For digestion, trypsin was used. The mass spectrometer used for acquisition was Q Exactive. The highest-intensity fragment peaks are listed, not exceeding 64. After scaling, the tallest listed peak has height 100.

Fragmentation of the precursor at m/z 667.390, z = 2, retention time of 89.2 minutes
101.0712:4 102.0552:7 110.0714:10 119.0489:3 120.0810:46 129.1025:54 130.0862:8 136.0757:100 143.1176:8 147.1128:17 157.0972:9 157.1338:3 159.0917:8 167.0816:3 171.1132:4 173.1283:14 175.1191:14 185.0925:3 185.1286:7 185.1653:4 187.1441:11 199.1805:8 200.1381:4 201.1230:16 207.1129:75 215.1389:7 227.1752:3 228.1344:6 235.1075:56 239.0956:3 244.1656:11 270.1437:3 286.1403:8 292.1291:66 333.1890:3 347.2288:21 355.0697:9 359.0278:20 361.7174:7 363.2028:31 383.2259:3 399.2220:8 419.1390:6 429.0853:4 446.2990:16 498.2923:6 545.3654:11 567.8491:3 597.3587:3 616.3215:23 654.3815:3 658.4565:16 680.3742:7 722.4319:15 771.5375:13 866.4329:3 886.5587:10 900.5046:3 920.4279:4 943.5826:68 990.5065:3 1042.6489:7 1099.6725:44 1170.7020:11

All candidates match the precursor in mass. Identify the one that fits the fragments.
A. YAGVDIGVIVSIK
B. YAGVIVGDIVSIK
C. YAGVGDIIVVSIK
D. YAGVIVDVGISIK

C (YAGVGDIIVVSIK). Matches among the b and y ions: 10 for A, 9 for B, 12 for C and 8 for D.

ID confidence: 0.99
Fragment matches: 129.1025 y1-H2O, 130.0862 y1-NH3, 136.0757 imm Y, 147.1128 y1, 157.0972 int(GV), 173.1283 int(SI-CO), 199.1805 int(II-CO), 201.1230 int(SI), 207.1129 a2, 227.1752 int(II), 228.1344 int(AGV), 235.1075 b2, 286.1403 int(GDI), 292.1291 b3, 347.2288 y3, 399.2220 int(GDII), 446.2990 y4, 545.3654 y5, 771.5375 y7, 886.5587 y8, 943.5826 y9, 1042.6489 y10, 1099.6725 y11, 1170.7020 y12